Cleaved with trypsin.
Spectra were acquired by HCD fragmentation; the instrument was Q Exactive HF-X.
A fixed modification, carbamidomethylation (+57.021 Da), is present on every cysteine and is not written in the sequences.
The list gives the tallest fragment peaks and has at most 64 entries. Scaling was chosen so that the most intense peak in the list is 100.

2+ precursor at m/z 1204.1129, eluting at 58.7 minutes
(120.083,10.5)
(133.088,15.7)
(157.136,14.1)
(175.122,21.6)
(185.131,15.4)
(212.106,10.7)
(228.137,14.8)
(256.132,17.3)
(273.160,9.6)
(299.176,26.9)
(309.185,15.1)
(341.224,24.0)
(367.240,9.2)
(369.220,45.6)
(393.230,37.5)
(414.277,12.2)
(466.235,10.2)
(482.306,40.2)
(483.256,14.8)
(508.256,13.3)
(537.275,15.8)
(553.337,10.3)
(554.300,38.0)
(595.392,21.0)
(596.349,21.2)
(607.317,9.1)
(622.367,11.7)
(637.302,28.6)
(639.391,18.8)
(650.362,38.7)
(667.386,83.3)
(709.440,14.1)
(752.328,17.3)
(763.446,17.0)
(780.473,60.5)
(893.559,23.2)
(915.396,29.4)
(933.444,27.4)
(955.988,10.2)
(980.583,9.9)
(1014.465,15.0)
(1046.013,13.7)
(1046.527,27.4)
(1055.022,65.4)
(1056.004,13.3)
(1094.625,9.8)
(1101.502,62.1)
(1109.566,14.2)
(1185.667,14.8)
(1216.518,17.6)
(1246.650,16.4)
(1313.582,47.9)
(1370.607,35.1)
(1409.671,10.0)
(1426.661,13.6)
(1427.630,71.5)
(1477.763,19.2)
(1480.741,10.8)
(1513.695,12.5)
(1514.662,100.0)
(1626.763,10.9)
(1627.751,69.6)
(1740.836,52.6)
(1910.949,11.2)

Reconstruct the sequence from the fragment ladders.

From precursor m/z 1204.1129 and charge 2+, the neutral mass comes to 2406.211 Da.

y series, read from the C-terminus, starting from water plus a proton (19.018):
y1 175.122: +156.104 = R
y3 393.230: +218.108 = a mass that would fit A + F
y4 508.256: +115.026 = D
y5 637.302: +129.046 = E
y6 752.328: +115.026 = D
y7 915.396: +163.068 = Y
y8 1014.465: +99.069 = V
y9 1101.502: +87.037 = S
y10 1216.518: +115.016 = a gap consistent with D
y11 1313.582: +97.064 = P
y12 1370.607: +57.025 = G
y13 1427.630: +57.023 = G
y14 1514.662: +87.032 = S
y15 1627.751: +113.089 = L/I
y16 1740.836: +113.085 = L/I
y18 1910.949: +170.113 = a mass that would fit A + V, or G + L/I
From the last y ion up to MH+: 496.27 = an unread stretch

b series, N-terminal end first, starting from the mass of a proton (1.007):
b2 185.131: +184.124 = a mass that would fit A + L/I
b3 299.176: +114.045 = N
b(n) 554.300: +255.124 = an unread stretch
b(n) 667.386: +113.086 = L/I
b(n) 780.473: +113.087 = L/I
b(n) 893.559: +113.086 = L/I
b(n) 980.583: +87.024 = S
b(n) 1094.625: +114.042 = a gap consistent with N, or G + G

Joining the ladders at b 299.176 and y 1910.949: 198.10 = a mass that would fit P + T
Joining the ladders at b 554.300 and y 1910.949: 57.02 = G

Partial sequence: [gap 184.124]N[gap 198.10]GLLLSGGP[gap 115.016]SVYDED[gap 218.108]R. L stands for leucine or isoleucine, which have the same mass.

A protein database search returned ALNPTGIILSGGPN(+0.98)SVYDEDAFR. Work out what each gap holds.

AL accounts for the 184.124 gap (calc. 184.121).
PT accounts for the 198.10 gap (calc. 198.100).
N(+0.98) accounts for the 115.016 gap (calc. 115.027).
AF accounts for the 218.108 gap (calc. 218.106).
Peptide mass: 2406.170 Da (calculated).

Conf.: 99%
Annotation:
  175.12 y1
  393.23 y3
  508.26 y4
  637.30 y5
  752.33 y6
  915.40 y7
  1014.47 y8
  1101.50 y9
  1216.52 y10
  1313.58 y11
  1370.61 y12
  1427.63 y13
  1514.66 y14
  1627.75 y15
  1740.84 y16
  1910.95 y18
  1055.02 y20++
  185.13 b2
  299.18 b3
  554.30 b6
  667.39 b7
  780.47 b8
  893.56 b9
  980.58 b10
  1094.63 b12
  1046.01 y20-H2O++
  537.28 b6-NH3
  650.36 b7-NH3
  763.45 b8-NH3
  157.14 a2
  639.39 a7
  212.11 int(NP)
  228.14 int(LN)
  256.13 int(PTG)
  369.22 int(PTGI)
  482.31 int(PTGII)
  595.39 int(PTGIIL)
  120.08 imm(F)